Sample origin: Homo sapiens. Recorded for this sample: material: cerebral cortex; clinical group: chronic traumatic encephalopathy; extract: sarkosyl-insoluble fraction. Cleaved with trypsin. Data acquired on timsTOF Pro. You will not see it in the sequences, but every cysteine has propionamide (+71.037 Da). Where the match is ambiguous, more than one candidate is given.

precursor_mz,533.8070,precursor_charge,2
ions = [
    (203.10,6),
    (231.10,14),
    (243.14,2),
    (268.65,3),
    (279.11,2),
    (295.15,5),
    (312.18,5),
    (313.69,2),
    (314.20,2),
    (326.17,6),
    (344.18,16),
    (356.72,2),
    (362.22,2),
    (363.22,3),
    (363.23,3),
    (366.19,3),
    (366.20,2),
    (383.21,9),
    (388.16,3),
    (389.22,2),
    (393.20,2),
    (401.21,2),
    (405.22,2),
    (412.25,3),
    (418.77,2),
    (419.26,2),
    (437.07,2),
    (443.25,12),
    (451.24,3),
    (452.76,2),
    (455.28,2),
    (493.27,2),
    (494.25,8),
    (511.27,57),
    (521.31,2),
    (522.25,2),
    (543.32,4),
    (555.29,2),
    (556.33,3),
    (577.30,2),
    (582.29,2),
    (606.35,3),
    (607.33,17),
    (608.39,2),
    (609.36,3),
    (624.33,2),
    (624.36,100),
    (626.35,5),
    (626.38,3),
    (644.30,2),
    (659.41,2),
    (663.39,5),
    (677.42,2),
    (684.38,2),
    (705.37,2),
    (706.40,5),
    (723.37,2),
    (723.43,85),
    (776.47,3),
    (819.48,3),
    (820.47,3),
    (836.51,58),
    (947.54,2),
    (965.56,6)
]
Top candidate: TELVLQAHR
Est. probability: 99%
Mods: none | Chemical formula: C46H79N15O14 | Bond coverage: 7 of 8 | Protein's organism: Homo sapiens | Specificity: one end was not made by the enzyme | Order not fixed by the main ion series: H8-R9
Fragment assignments:
203.10,a2
231.10,b2
243.14,int. EL
295.15,y2-NH3
312.18,y2
326.17,b3-H2O
344.18,b3
362.22,y6^2
366.19,y3-NH3
383.21,y3
412.25,int. VLQA
418.77,y7^2
443.25,b4
494.25,y4-NH3
511.27,y4
556.33,b5
607.33,y5-NH3
624.36,y5
684.38,b6
706.40,y6-NH3
723.43,y6
819.48,y7-NH3
836.51,y7
947.54,y8-H2O
965.56,y8